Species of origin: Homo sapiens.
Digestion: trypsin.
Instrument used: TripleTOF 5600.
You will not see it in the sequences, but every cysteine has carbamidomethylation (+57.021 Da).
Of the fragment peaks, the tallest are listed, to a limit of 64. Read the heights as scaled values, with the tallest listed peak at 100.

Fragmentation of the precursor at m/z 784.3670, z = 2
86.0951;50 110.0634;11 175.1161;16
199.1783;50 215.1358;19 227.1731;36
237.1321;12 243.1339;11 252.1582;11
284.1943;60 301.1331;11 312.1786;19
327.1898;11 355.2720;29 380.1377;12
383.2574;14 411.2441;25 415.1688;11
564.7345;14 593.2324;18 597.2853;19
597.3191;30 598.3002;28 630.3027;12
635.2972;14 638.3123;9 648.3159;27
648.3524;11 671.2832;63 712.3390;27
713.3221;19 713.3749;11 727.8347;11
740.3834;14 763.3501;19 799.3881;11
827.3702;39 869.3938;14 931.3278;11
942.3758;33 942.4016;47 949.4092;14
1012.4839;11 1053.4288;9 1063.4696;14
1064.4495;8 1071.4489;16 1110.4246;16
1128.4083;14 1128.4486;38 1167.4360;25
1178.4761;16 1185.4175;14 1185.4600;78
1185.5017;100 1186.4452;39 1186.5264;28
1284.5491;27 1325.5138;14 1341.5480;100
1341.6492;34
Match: ILGVGGEDDDGEVHR
Probability: 99%
Close rivals: none
Calculated mass: 1566.7274 Da; From protein: Tumor protein p53-inducible protein 11 (TP53I11, O14683); Species: Homo sapiens; Residues the ladder does not order: G11-E12
Annotation:
y(1) 175.1161
y(2) 312.1786
y(3) 411.2441
y(5) 597.3191
y(6) 712.3390
y(7) 827.3702
y(8) 942.4016
y(9) 1071.4489
y(10) 1128.4486
y(10)^2 564.7345
y(11) 1185.4600
y(11)^2 593.2324
y(12) 1284.5491
y(13) 1341.5480
y(13)^2 671.2832
y(14)^2 727.8347
b(2) 227.1731
b(3) 284.1943
y(9)-H2O 1053.4288
y(10)-H2O 1110.4246
a(2) 199.1783
int. VH 237.1321
L/I immonium 86.0951